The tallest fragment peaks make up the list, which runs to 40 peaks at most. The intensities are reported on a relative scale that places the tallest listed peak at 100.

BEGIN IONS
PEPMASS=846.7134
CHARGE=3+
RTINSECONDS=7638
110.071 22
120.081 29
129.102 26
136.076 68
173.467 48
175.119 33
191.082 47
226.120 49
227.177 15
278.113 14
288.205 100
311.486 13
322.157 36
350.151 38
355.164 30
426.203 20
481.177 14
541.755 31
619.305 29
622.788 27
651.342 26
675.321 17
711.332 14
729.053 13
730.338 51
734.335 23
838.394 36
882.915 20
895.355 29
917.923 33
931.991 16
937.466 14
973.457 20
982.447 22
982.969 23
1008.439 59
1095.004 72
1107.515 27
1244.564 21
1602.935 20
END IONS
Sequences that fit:
  YWPQEAGEYAVHVLC[Carboxymethyl]N[Deamidated]SEDIR (99%)
PTMs: carboxymethylation on C15 and deamidation on N16
Molecular formula: C112H160N28O38S
Backbone bonds with an ion: 11 of 20
Protein match: Filamin-A (FLNA, P21333)
Location: 635-655
Protein's organism: Homo sapiens
Order not shown by the fragments: Y1-W2, P3-Q4, A6-V11, S17-D19
Ion assignments:
  175.119 y1
  288.205 y2
  619.305 y5
  734.335 y6
  895.355 y7
  1008.439 y8
  1107.515 y9
  1244.564 y10
  622.788 y10++
  917.923 y16++
  982.447 y17++
  1095.004 y19++
  730.338 y19+++
  350.151 b2
  973.457 y17-H2O++
  322.157 a2
  226.120 internal PQ
  355.164 internal PQE
  426.203 internal PQEA
  110.071 Imm-H
  136.076 Imm-Y

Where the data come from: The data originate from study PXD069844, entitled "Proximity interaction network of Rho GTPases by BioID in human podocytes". Species: Homo sapiens. The sample: material: immortalized podocytes, streptavidin pulldown; treatment: BioID bait Cdc42; genotype: wild type. Protease: trypsin. Tandem mass spectra were obtained on Orbitrap Fusion.